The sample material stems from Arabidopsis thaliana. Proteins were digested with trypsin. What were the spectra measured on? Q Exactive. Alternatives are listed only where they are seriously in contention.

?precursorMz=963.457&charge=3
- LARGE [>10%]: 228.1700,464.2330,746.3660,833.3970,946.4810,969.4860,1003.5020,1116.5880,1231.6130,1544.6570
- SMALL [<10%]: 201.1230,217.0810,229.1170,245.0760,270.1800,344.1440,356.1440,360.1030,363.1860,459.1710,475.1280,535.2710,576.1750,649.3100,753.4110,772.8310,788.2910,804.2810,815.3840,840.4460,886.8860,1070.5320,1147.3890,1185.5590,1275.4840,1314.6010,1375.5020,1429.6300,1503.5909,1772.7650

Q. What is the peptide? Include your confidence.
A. GIVKPEESETDEDDLDLGISPNATSEK [near certain, 99%]

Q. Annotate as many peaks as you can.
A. [(363.1860, "y3 +SEK"), (464.2330, "y4 +T"), (535.2710, "y5 +A"), (649.3100, "y6 +N"), (746.3660, "y7 +P"), (833.3970, "y8 +S"), (946.4810, "y9 +I"), (1003.5020, "y10 +G"), (1116.5880, "y11 +L"), (1231.6130, "y12 +D"), (270.1800, "b3 +GIV"), (753.4110, "b7"), (840.4460, "b8 +S"), (969.4860, "b9 +E"), (1070.5320, "b10 +T"), (1185.5590, "b11 +D"), (1314.6010, "b12 +E"), (1429.6300, "b13 +D"), (1544.6570, "b14 +D"), (772.8310, "b14^2"), (1772.7650, "b16 +LD"), (886.8860, "b16^2"), (815.3840, "y8-18"), (201.1230, "internal IS"), (217.0810, "internal ES"), (228.1700, "internal VK"), (229.1170, "internal DL"), (245.0760, "internal DE"), (344.1440, "internal DDL"), (356.1440, "internal PEE"), (360.1030, "internal DED"), (459.1710, "internal DDLD"), (475.1280, "internal DEDD")]

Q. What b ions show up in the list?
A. b3, b7, b8, b9, b10, b11, b12, b13, b14 and b16.

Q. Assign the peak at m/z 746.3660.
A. m/z 746.3660: y7, the last 7 residues (PNATSEK), charge 1+.